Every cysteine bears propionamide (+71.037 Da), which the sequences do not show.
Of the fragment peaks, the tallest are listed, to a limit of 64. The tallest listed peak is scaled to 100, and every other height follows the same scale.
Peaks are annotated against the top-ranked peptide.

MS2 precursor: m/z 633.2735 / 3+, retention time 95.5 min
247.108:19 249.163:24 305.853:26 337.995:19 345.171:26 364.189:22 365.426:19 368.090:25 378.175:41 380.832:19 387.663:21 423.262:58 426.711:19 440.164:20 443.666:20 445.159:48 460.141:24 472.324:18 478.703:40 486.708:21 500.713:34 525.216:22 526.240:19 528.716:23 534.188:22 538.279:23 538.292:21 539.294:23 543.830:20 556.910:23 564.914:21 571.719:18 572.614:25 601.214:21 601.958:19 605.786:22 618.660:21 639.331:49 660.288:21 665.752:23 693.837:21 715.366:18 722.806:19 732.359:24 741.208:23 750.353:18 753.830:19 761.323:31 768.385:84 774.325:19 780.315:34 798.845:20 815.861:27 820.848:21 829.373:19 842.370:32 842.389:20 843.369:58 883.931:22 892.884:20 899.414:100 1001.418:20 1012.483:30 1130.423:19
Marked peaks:
423.262	y3+
538.292	y4+
639.331	y5+
750.353	y6-H2O+
768.385	y6+
842.370	y13++
899.414	y7+
1012.483	y8+
1130.423	b9+
Potential peptides:
#1 DVYIVQDLMETDLYK with an iron(III) ion in place of three protons (+52.911 Da) (unlocalised) (probable, 90%)

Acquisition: Organism(s): Homo sapiens. The sample was digested using trypsin. Spectrometer: timsTOF Pro.